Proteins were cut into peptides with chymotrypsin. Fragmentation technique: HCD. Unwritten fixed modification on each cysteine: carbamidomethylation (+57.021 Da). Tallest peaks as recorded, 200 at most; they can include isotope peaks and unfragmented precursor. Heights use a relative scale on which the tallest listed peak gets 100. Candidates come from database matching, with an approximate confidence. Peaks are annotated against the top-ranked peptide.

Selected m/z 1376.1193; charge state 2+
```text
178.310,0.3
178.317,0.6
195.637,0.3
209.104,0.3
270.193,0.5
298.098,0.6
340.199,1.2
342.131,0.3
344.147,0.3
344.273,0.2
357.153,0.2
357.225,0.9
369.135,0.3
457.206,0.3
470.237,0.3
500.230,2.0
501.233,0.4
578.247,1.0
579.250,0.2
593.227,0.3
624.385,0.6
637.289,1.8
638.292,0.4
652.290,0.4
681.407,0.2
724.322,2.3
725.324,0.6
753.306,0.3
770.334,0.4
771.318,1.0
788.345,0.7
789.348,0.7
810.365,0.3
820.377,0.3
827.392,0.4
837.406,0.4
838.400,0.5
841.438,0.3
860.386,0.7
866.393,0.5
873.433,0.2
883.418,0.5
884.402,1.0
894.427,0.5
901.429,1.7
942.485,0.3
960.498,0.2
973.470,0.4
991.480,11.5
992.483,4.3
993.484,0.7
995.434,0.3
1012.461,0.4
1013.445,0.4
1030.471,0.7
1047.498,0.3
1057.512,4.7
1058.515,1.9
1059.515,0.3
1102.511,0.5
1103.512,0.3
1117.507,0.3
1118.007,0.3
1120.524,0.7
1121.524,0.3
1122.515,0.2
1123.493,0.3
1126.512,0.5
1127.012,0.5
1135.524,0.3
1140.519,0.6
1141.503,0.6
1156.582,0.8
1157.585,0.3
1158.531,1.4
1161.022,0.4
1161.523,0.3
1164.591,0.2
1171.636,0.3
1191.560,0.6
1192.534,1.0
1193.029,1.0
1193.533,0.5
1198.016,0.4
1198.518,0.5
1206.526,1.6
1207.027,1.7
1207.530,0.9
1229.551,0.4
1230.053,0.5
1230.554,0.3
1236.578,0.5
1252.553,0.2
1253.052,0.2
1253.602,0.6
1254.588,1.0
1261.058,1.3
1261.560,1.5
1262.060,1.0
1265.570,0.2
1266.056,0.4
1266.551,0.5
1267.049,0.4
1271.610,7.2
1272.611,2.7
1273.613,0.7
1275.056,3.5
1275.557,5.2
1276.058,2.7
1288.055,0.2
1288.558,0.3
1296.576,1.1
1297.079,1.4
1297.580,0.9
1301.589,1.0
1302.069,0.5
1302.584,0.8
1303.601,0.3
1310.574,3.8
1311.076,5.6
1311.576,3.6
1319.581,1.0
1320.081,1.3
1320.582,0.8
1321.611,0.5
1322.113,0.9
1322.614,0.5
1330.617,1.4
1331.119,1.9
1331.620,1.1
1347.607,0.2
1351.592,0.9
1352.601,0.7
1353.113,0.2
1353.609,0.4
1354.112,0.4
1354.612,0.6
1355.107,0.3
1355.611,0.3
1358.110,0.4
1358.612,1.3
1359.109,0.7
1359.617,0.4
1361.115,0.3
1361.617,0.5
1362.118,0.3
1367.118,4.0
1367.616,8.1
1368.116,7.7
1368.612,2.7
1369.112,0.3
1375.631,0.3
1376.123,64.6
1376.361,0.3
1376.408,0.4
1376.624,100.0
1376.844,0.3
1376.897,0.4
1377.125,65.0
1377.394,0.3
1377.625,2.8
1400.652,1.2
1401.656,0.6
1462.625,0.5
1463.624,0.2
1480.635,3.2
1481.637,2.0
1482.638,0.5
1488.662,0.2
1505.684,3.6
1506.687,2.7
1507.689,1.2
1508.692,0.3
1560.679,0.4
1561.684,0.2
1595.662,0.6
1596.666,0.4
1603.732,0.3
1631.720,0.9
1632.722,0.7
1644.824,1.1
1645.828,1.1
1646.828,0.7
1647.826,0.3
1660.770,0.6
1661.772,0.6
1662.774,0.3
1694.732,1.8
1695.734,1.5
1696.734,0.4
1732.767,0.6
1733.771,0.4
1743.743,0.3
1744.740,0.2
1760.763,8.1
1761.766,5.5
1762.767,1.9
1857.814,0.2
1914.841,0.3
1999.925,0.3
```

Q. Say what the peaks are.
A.
- 340.199: y3 +HAL
- 500.230: y4 +C
- 637.289: y5 +H
- 724.322: y6 +S
- 837.406: y7 +L
- 894.427: y8 +G
- 991.480: y9 +P
- 1120.524: y10 +E
- 1191.560: y11 +A
- 1351.592: y12 +C
- 1480.635: y13 +E
- 1595.662: y14 +D
- 1694.732: y15 +V
- 1198.016: y22^2
- 270.193: b2 +RL
- 357.225: b3 +S
- 624.385: b6 +PGL
- 681.407: b7 +G
- 841.438: b8 +C
- 942.485: b9 +T
- 1057.512: b10 +D
- 1156.582: b11 +V
- 1271.610: b12 +D
- 1400.652: b13 +E
- 1560.679: b14 +C
- 1631.720: b15 +A
- 1760.763: b16 +E
- 1857.814: b17 +P
- 1914.841: b18 +G
- 1126.512: b21^2 +LSH
- 1206.526: b22^2 +C
- 1275.056: b23^2 +H
- 1310.574: b24^2 +A
- 973.470: y9-H2O
- 1102.511: y10-H2O
- 1462.625: y13-H2O
- 1253.602: b12-H2O
- 1254.588: b12-NH3
- 1743.743: b16-NH3
- 1117.507: b21-H2O^2
- 1266.056: b23-H2O^2
- 1302.069: b24-NH3^2
- 1603.732: a15
- 1732.767: a16
- 1367.118: prec-H2O^2
- 1367.616: prec-NH3^2
- 1376.123: prec^2
- 209.104: internal-HA
- 298.098: internal-HC
- 344.147: internal-VDE
- 369.135: internal-CHA
- 652.290: internal-PGLSHC
- 501.233: y4 isotope
- 638.292: y5 isotope
- 725.324: y6 isotope
- 992.483: y9 isotope
- 993.484: y9 2nd isotope
- 1058.515: b10 isotope
- 1059.515: b10 2nd isotope
- 1103.512: y10-H2O isotope
- 1118.007: b21-H2O^2 isotope
- 1121.524: y10 isotope
- 1127.012: b21^2 isotope
- 1157.585: b11 isotope
- 1198.518: y22^2 isotope
- 1207.027: b22^2 isotope
- 1207.530: b22^2 2nd isotope
- 1266.551: b23-H2O^2 isotope
- 1267.049: b23-H2O^2 2nd isotope
- 1272.611: b12 isotope
- 1273.613: b12 2nd isotope
- 1275.557: b23^2 isotope
- 1276.058: b23^2 2nd isotope
- 1311.076: b24^2 isotope
- 1311.576: b24^2 2nd isotope
- 1352.601: y12 isotope
- 1353.609: y12 2nd isotope
- 1354.612: y12 3rd isotope
- 1368.116: prec-NH3^2 isotope
- 1368.612: prec-NH3^2 2nd isotope
- 1369.112: prec-NH3^2 3rd isotope
- 1376.624: prec^2 isotope
- 1377.125: prec^2 2nd isotope
- 1377.625: prec^2 3rd isotope
- 1401.656: b13 isotope
- 1463.624: y13-H2O isotope
- 1481.637: y13 isotope
- 1482.638: y13 2nd isotope
- 1561.684: b14 isotope
- 1596.666: y14 isotope
- 1632.722: b15 isotope
- 1695.734: y15 isotope
- 1696.734: y15 2nd isotope
- 1733.771: a16 isotope
- 1744.740: b16-NH3 isotope
- 1761.766: b16 isotope
- 1762.767: b16 2nd isotope

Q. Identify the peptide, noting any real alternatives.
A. RLSPGLGCTDVDECAEPGLSHCHAL (0.99)

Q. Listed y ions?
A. y3, y4, y5, y6, y7, y8, y9, y10, y11, y12, y13, y14, y15 and y22.

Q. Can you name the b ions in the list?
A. b2, b3, b6, b7, b8, b9, b10, b11, b12, b13, b14, b15, b16, b17, b18, b21, b22, b23 and b24.

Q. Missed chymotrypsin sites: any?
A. n = 3; after L2, L6 and L19.